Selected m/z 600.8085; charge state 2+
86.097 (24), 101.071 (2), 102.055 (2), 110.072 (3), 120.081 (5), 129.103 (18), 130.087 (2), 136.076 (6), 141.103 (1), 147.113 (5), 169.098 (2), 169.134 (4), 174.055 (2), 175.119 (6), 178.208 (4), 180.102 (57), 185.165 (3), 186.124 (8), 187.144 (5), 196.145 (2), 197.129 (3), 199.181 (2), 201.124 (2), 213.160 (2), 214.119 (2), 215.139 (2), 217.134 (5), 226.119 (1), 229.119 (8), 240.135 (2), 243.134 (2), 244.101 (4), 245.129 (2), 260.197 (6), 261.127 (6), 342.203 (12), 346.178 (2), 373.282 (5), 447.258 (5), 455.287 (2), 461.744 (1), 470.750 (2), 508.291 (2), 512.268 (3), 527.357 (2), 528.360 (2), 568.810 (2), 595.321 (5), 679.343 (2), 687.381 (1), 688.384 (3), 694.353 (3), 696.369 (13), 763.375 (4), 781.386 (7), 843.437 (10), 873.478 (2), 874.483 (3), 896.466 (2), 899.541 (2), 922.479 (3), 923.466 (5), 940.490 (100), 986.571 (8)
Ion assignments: 86.097 = imm L/I | 120.081 = imm F | 175.119 = y1 | 197.129 = b2-CH4SO | 217.134 = internal-PF-CO | 245.129 = internal-PF | 261.127 = b2 | 346.178 = internal-PFT | 461.744 = y8-H2O++ | 470.750 = y8++ | 508.291 = y4 | 568.810 = precursor-CH4SO++ | 595.321 = y5 | 679.343 = y6-NH3 | 696.369 = y6 | 843.437 = y7 | 922.479 = y8-H2O | 923.466 = y8-NH3 | 940.490 = y8
Candidates, best first:
1. IM(+15.99)PFTSFSVR, 99%
PTMs: oxidation on M2; Formula: C55H85N13O15S; Theoretical neutral mass: 1199.6009 Da; Matched intensity: 47%; Backbone bonds with an ion: 6 of 9; Neutral mass: 1199.602 Da

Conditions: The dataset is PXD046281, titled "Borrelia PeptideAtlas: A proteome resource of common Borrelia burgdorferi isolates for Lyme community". The sample comes from Borreliella burgdorferi. Sample details: run type: fraction series; strain: B31-5A4; extract: total proteome, high pH reversed-phase fractionation; fraction: fraction 6.